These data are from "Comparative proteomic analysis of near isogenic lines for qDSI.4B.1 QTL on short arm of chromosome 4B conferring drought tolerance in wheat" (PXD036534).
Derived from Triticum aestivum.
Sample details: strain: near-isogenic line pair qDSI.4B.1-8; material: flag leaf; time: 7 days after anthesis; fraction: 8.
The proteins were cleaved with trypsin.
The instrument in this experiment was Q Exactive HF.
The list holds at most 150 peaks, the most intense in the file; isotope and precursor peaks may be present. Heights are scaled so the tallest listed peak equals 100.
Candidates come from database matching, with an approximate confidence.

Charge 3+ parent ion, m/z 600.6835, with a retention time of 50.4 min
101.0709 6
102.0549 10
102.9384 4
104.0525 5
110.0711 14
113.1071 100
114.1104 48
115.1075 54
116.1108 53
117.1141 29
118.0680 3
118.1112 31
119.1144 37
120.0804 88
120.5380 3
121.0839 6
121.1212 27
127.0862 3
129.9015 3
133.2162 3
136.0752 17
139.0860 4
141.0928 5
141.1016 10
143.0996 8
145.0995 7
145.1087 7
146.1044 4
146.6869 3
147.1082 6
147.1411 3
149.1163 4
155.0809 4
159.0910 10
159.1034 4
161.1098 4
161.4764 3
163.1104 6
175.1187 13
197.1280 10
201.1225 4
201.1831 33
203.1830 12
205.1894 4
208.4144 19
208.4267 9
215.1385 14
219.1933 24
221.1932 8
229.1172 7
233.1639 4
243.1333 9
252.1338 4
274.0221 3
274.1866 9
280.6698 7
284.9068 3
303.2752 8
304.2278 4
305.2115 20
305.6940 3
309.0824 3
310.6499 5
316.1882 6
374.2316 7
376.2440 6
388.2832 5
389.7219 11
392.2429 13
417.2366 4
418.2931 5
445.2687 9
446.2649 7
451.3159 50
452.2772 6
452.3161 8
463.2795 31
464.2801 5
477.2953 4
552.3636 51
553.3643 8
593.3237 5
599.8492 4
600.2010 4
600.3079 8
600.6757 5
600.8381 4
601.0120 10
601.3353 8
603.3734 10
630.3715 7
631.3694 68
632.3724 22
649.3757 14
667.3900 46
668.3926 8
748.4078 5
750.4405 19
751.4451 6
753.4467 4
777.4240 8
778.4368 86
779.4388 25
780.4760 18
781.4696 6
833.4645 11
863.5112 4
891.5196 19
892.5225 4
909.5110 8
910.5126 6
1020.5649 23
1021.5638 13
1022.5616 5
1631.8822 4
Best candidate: (+304.21)-SAPAFIELDTK(+304.21) (0.99)
Mods: an iTRAQ 8-plex tag on the N-terminus and an iTRAQ 8-plex tag on K11; Theoretical neutral mass: 1799.0290 Da; Precursor error: -0.2 ppm; Explained intensity: 63%; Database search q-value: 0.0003; Measured neutral mass: 1799.029 Da
Interpreted peaks:
mz,ion
113.11,reporter ion
778.44,b5
631.37,b4
115.11,reporter ion
116.11,reporter ion
552.36,y2
451.32,y1
114.11,reporter ion
667.39,y3
119.11,reporter ion
463.28,b2
118.11,reporter ion
117.11,reporter ion
121.12,reporter ion
779.44,b5+i
1020.56,b7
632.37,b4+i
305.21,cleaved tag
891.52,b6
750.44,a5
780.48,y4
215.14,int IE-CO
649.38,y3-H2O
1021.56,b7+i
392.24,b1
603.37,a4
102.05,imm. E
243.13,int IE
445.27,b2-H2O
668.39,y3+i
553.36,y2+i
909.51,y5
452.32,y1+i
229.12,int LD
751.45,a5+i
910.51,y5+i
464.28,b2+i
1022.56,b7+2i
892.52,b6+i
201.12,int LD-CO